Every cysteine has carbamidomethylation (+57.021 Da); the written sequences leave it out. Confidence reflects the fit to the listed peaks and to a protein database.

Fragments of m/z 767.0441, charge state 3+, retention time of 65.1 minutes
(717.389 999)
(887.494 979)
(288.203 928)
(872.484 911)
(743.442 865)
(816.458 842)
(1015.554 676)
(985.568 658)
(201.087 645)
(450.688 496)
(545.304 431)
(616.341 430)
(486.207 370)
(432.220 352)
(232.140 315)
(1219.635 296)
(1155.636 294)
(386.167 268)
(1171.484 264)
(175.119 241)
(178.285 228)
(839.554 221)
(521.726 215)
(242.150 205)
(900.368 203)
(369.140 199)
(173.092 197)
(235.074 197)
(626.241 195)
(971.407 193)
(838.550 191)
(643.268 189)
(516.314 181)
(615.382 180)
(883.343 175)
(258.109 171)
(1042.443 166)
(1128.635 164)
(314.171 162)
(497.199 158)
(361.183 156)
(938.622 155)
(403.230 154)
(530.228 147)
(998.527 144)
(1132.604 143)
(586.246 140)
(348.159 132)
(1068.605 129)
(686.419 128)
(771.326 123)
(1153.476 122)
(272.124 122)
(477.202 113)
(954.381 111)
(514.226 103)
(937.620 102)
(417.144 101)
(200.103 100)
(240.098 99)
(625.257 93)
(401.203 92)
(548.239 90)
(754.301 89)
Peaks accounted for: {"173.092": "int. TA", "175.119": "y1", "200.103": "int. QA", "201.087": "int. EA", "232.140": "y2", "240.098": "b2-H2O", "242.150": "int. LQ", "258.109": "b2", "272.124": "int. EAA", "314.171": "int. AEL", "361.183": "y3", "369.140": "b3-NH3", "386.167": "b3", "432.220": "y4", "497.199": "b4-NH3", "514.226": "b4", "545.304": "y5", "616.341": "y6", "625.257": "b5-H2O", "626.241": "b5-NH3", "643.268": "b5", "717.389": "y7", "754.301": "b6-NH3", "771.326": "b6", "816.458": "y8", "883.343": "b7-NH3", "887.494": "y9", "900.368": "b7", "954.381": "b8-NH3", "971.407": "b8", "998.527": "y10-NH3", "1015.554": "y10", "1042.443": "b9", "1128.635": "y11", "1153.476": "b10-H2O", "1171.484": "b10"}
Candidate peptides:
* QEQQEQEAAELQAVTAIAEGR (confidence 99%)
Modifications: none; Elemental formula: C94H155N29O38; Error: +0.7 ppm; Explained intensity: 56%; Cleavages seen: 19 of 20; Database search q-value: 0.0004; Taxon: Escherichia coli; Neutral mass: 2298.110 Da; Order not fixed by the main ion series: Q1-E2

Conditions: The sample originates from Escherichia coli. Anti-FLAG pulldown with TEV elution; sulfo-SDA crosslinking (50-1000 µM) with UV stimulation at 365 nm; LysC/trypsin digestion; Superdex peptide SEC fractionation; nanoLC on 50 cm EASY-Spray C18; Orbitrap Fusion Lumos DDA with HCD; xiSEARCH. Sample details: run type: fraction series; strain: K12; material: affinity pull-down eluate from cell lysate; genotype: SPA-tagged yacL; treatment: anti-FLAG pull-down, bait YacL; extract: sulfo-SDA crosslinked tryptic peptides, peptide size exclusion fraction; fraction: SEC fraction 09. Peptides were produced with trypsin as the protease. What were the spectra measured on? Orbitrap Fusion Lumos.